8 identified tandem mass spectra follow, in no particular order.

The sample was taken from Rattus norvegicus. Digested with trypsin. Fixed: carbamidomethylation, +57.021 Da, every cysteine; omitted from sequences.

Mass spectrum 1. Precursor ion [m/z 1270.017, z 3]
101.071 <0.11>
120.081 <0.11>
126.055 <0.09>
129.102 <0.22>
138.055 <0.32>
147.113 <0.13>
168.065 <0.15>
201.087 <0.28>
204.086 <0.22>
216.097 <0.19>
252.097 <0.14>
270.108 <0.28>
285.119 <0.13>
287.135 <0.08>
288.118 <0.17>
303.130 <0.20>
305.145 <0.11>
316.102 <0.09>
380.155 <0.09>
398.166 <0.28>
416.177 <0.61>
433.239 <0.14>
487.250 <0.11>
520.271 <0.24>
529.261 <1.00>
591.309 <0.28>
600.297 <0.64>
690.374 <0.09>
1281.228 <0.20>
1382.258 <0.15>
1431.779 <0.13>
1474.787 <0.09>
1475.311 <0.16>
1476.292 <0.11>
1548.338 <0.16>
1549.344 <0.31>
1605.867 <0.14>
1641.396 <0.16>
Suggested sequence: (ac)-ASSQLALFSVSDKTGLVEFARNLASLGLSLVASGGTAK (fairly confident, 90%)
What each peak is: 147.113 is y1, 433.239 is y5, 520.271 is y6, 591.309 is y7, 690.374 is y8, 1548.338 is y31++, 201.087 is b2, 288.118 is b3, 416.177 is b4, 529.261 is b5, 600.297 is b6, 129.102 is y1-H2O, 270.108 is b3-H2O, 398.166 is b4-H2O, 216.097 is int. SQ, 285.119 is int. SSQ-H2O, 287.135 is int. GGTA, 303.130 is int. SSQ, 101.071 is immonium Q, 120.081 is immonium F

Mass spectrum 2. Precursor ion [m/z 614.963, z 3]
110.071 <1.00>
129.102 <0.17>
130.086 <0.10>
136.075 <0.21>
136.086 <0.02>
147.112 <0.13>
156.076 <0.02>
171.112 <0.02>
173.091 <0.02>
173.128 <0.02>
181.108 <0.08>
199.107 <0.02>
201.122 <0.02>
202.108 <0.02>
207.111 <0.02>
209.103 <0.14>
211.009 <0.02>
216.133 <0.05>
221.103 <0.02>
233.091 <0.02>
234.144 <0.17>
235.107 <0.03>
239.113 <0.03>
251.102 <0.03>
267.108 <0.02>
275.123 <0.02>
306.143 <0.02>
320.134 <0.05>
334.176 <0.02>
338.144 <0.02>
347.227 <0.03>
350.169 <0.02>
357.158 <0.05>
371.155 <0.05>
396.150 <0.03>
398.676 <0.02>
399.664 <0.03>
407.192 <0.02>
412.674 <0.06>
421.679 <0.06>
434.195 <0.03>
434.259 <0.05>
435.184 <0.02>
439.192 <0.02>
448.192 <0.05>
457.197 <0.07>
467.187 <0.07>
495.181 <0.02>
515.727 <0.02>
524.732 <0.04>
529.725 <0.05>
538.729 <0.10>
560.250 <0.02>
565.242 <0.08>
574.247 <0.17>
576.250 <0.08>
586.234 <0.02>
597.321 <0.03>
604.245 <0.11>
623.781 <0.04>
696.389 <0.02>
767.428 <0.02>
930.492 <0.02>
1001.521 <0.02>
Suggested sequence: HAEEHHTAYAVYSLSK (confident, 99%)
What each peak is: 147.112 is y1, 234.144 is y2, 347.227 is y3, 434.259 is y4, 597.321 is y5, 696.389 is y6, 767.428 is y7, 930.492 is y8, 1001.521 is y9, 209.103 is b2, 338.144 is b3, 467.187 is b4, 604.245 is b5, 371.155 is b6++, 421.679 is b7++, 457.197 is b8++, 538.729 is b9++, 574.247 is b10++, 623.781 is b11++, 129.102 is y1-H2O, 130.086 is y1-NH3, 216.133 is y2-H2O, 320.134 is b3-H2O, 586.234 is b5-H2O, 412.674 is b7-H2O++, 448.192 is b8-H2O++, 529.725 is b9-H2O++, 565.242 is b10-H2O++, 181.108 is a2, 439.192 is a4, 576.250 is a5, 171.112 is int. AV, 173.091 is int. TA, 173.128 is int. SL-CO, 201.122 is int. SL, 207.111 is int. AY-CO, 221.103 is int. HT-H2O, 233.091 is int. YS-H2O, 235.107 is int. AY, 239.113 is int. HT, 251.102 is int. YS, 267.108 is int. EH, 275.123 is int. HH, 306.143 is int. AYA, 334.176 is int. YAV, 350.169 is int. VYS, 396.150 is int. EEH, 407.192 is int. TAYA, 110.071 is immonium H, 136.075 is immonium Y

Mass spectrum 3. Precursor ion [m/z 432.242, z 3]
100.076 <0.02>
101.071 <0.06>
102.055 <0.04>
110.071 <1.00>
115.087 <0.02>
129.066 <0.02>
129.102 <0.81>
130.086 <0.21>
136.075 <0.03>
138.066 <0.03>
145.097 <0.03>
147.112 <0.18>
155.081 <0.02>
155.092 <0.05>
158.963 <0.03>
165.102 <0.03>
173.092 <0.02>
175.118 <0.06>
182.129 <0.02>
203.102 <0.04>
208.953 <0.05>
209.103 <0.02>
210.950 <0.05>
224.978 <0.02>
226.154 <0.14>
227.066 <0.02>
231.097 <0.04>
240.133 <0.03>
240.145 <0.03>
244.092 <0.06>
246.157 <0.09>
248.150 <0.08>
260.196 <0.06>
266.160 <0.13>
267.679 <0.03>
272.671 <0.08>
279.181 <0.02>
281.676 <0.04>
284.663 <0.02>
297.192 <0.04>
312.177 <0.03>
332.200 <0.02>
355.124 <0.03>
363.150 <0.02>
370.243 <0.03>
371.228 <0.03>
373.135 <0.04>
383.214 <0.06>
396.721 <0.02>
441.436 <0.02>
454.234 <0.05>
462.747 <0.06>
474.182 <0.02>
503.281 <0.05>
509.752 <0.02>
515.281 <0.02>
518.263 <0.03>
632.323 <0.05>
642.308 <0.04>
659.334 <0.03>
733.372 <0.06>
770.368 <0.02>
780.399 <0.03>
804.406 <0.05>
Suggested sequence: HKPKATEDQLK (confident, 99%)
What each peak is: 147.112 is y1, 260.196 is y2, 503.281 is y4, 632.323 is y5, 733.372 is y6, 804.406 is y7, 515.281 is y9++, 266.160 is b2, 246.157 is b4++, 281.676 is b5++, 332.200 is b6++, 396.721 is b7++, 454.234 is b8++, 518.263 is b9++, 129.102 is y1-H2O, 130.086 is y1-NH3, 370.243 is y3-H2O, 371.228 is y3-NH3, 248.150 is b2-H2O, 272.671 is b5-H2O++, 509.752 is b9-NH3++, 145.097 is int. AT-CO, 155.081 is int. AT-H2O, 173.092 is int. AT, 203.102 is int. TE-CO, 226.154 is int. KP, 231.097 is int. TE, 244.092 is int. DQ, 297.192 is int. PKA, 355.124 is int. EDQ-H2O, 373.135 is int. EDQ, 474.182 is int. TEDQ, 642.308 is int. PKATED, 101.071 is immonium Q, 102.055 is immonium E, 110.071 is immonium H

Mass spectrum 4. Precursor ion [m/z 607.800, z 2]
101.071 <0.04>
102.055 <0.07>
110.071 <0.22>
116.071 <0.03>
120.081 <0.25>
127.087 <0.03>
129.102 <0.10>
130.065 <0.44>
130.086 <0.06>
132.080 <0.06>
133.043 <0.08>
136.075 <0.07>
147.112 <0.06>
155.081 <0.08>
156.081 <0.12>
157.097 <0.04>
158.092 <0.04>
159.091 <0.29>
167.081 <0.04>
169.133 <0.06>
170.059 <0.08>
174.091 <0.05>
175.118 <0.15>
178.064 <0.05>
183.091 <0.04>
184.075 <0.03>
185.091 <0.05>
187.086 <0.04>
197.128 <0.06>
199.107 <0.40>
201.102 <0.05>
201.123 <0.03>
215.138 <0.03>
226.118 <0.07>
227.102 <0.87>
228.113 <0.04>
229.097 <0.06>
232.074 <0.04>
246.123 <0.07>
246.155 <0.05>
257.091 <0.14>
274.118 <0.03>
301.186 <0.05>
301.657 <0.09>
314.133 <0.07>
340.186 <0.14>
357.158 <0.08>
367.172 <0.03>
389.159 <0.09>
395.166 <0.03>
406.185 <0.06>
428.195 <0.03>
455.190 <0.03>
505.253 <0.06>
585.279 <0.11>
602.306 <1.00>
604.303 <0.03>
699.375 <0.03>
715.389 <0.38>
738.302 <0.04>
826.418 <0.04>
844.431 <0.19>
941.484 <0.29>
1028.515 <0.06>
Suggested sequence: WSPELPVCAR (confident, 99%)
What each peak is: 175.118 is y1, 246.155 is y2, 406.185 is y3, 505.253 is y4, 602.306 is y5, 301.657 is y5++, 715.389 is y6, 844.431 is y7, 941.484 is y8, 1028.515 is y9, 274.118 is b2, 158.092 is y1-NH3, 389.159 is y3-NH3, 585.279 is y5-NH3, 826.418 is y7-H2O, 246.123 is a2, 314.133 is int. SPE, 340.186 is int. PEL, 357.158 is int. PVC, 428.195 is int. PVCA, 102.055 is immonium E, 133.043 is immonium C(cam), 159.091 is immonium W

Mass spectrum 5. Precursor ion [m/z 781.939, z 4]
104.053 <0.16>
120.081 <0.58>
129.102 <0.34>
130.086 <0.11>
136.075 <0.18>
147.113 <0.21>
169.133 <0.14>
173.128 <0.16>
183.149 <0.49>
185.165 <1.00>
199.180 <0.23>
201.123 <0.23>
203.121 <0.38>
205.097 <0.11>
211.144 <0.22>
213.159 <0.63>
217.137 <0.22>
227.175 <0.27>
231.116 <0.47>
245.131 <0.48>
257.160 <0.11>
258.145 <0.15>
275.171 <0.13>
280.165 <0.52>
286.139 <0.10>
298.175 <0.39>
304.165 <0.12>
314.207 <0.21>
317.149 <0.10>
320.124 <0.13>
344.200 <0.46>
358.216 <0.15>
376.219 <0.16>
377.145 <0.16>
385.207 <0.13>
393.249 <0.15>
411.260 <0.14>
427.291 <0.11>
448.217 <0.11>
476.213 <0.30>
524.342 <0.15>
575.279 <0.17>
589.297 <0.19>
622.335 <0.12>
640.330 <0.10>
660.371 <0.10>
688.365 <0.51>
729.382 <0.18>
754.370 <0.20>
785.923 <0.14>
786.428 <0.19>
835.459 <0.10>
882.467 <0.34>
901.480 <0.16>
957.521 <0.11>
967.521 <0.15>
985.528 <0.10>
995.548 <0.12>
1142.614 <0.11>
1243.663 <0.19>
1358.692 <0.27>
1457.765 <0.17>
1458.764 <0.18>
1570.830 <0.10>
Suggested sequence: VIGDFGVPISILIMVLVDTFIKNTYTQK (confident, 99%)
What each peak is: 147.113 is y1, 275.171 is y2, 376.219 is y3, 640.330 is y5, 754.370 is y6, 882.467 is y7, 995.548 is y8, 1142.614 is y9, 1243.663 is y10, 622.335 is y10++, 1358.692 is y11, 1457.765 is y12, 729.382 is y12++, 1570.830 is y13, 785.923 is y13++, 835.459 is y14++, 957.521 is y16++, 213.159 is b2, 385.207 is b4, 589.297 is b6, 688.365 is b7, 985.528 is b10, 129.102 is y1-H2O, 130.086 is y1-NH3, 257.160 is y2-H2O, 258.145 is y2-NH3, 967.521 is b10-H2O, 185.165 is a2, 660.371 is a7, 173.128 is int. IS-CO, 183.149 is int. PI-CO, 199.180 is int. IL-CO, 201.123 is int. IS, 203.121 is int. MV-CO, 205.097 is int. FG, 211.144 is int. PI, 217.137 is int. IM-CO, 227.175 is int. IL, 231.116 is int. MV, 245.131 is int. IM, 280.165 is int. PIS-H2O, 286.139 is int. IGD, 298.175 is int. PIS, 304.165 is int. FGV, 314.207 is int. ISI, 320.124 is int. GDF, 344.200 is int. IMV, 358.216 is int. LIM, 377.145 is int. GDFG, 411.260 is int. PISI, 427.291 is int. ISIL, 524.342 is int. PISIL, 104.053 is immonium M, 120.081 is immonium F, 136.075 is immonium Y, 786.428 is y13++ iso1, 1458.764 is y12 iso1

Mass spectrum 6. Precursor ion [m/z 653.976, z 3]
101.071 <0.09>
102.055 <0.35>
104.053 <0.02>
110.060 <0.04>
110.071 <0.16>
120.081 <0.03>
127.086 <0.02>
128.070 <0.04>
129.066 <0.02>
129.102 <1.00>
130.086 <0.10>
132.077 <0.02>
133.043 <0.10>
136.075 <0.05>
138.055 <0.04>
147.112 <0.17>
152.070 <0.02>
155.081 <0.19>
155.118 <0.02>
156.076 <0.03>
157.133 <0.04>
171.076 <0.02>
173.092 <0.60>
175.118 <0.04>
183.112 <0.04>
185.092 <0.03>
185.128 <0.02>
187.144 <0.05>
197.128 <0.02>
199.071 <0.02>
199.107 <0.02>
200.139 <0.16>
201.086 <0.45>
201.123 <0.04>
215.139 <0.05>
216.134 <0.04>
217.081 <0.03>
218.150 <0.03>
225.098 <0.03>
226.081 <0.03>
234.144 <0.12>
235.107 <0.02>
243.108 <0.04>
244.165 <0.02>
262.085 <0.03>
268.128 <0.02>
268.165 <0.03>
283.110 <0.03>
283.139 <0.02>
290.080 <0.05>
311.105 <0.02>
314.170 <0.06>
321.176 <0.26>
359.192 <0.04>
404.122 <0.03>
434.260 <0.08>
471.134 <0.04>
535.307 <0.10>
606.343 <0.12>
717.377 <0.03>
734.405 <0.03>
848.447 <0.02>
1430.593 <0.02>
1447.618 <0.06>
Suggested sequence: AELAKYM(ox)CENQATISSK (confident, 99%)
What each peak is: 147.112 is y1, 234.144 is y2, 321.176 is y3, 434.260 is y4, 535.307 is y5, 606.343 is y6, 734.405 is y7, 848.447 is y8, 1447.618 is y12, 201.086 is b2, 314.170 is b3, 129.102 is y1-H2O, 130.086 is y1-NH3, 216.134 is y2-H2O, 717.377 is y7-NH3, 359.192 is y7-NH3++, 1430.593 is y12-NH3, 173.092 is a2, 157.133 is int. LA-CO, 183.112 is int. IS-H2O, 185.128 is int. LA, 187.144 is int. TI-CO, 197.128 is int. TI-H2O, 200.139 is int. AK, 201.123 is int. IS, 215.139 is int. TI, 243.108 is int. NQ, 262.085 is int. CE-CO, 283.110 is int. YM(ox)-CO, 290.080 is int. CE, 311.105 is int. YM(ox), 404.122 is int. CEN, 471.134 is int. YM(ox)C, 101.071 is immonium Q, 102.055 is immonium E, 104.053 is immonium M, 133.043 is immonium C(cam), 136.075 is immonium Y

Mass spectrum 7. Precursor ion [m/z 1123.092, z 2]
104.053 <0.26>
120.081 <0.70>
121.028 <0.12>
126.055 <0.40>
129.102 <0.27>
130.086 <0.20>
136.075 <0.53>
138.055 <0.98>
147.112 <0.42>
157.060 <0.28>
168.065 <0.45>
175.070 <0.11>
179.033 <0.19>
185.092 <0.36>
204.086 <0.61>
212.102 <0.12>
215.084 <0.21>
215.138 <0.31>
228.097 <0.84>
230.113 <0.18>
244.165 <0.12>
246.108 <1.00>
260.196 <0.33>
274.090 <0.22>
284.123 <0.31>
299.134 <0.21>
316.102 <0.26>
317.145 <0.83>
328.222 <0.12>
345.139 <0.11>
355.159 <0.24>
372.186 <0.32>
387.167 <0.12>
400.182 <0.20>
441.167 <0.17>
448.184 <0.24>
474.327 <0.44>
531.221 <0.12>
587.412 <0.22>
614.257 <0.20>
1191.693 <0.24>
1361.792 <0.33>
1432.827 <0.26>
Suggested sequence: SSAAMTTYAGIFTDQLLTLLK (confident, 99%)
What each peak is: 147.112 is y1, 260.196 is y2, 474.327 is y4, 587.412 is y5, 1191.693 is y10, 1361.792 is y12, 1432.827 is y13, 175.070 is b2, 246.108 is b3, 317.145 is b4, 448.184 is b5, 129.102 is y1-H2O, 130.086 is y1-NH3, 157.060 is b2-H2O, 228.097 is b3-H2O, 299.134 is b4-H2O, 531.221 is b6-H2O, 212.102 is int. SAA-H2O, 215.138 is int. LT, 230.113 is int. SAA, 328.222 is int. LLT, 345.139 is int. TDQ, 104.053 is immonium M, 120.081 is immonium F, 136.075 is immonium Y

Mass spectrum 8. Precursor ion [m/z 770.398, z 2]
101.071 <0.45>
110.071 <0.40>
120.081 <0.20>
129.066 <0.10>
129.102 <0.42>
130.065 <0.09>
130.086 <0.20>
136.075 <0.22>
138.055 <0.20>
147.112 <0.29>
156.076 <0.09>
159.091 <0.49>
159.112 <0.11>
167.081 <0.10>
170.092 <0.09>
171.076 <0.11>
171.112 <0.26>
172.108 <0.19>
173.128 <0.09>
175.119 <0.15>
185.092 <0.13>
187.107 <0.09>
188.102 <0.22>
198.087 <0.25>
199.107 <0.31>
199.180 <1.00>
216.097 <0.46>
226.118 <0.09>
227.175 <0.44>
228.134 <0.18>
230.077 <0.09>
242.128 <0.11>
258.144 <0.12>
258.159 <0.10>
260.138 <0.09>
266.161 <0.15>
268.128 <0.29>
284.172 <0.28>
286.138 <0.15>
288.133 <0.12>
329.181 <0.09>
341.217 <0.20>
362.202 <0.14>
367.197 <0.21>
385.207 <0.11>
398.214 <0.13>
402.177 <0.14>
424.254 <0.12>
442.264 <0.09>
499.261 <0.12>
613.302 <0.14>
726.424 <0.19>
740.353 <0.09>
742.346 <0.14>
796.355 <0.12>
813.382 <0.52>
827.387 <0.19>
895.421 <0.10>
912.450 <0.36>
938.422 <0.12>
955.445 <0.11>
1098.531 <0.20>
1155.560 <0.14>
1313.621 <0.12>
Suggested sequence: LINTWVAENTNHK (confident, 99%)
What each peak is: 147.112 is y1, 284.172 is y2, 398.214 is y3, 499.261 is y4, 613.302 is y5, 742.346 is y6, 813.382 is y7, 912.450 is y8, 1098.531 is y9, 1313.621 is y11, 227.175 is b2, 341.217 is b3, 442.264 is b4, 129.102 is y1-H2O, 130.086 is y1-NH3, 266.161 is y2-H2O, 796.355 is y7-NH3, 895.421 is y8-NH3, 424.254 is b4-H2O, 199.180 is a2, 171.112 is int. VA, 188.102 is int. NT-CO, 198.087 is int. NT-H2O, 216.097 is int. NT, 228.134 is int. IN, 260.138 is int. TW-CO, 288.133 is int. TW, 329.181 is int. INT, 402.177 is int. NTW, 110.071 is immonium H, 159.091 is immonium W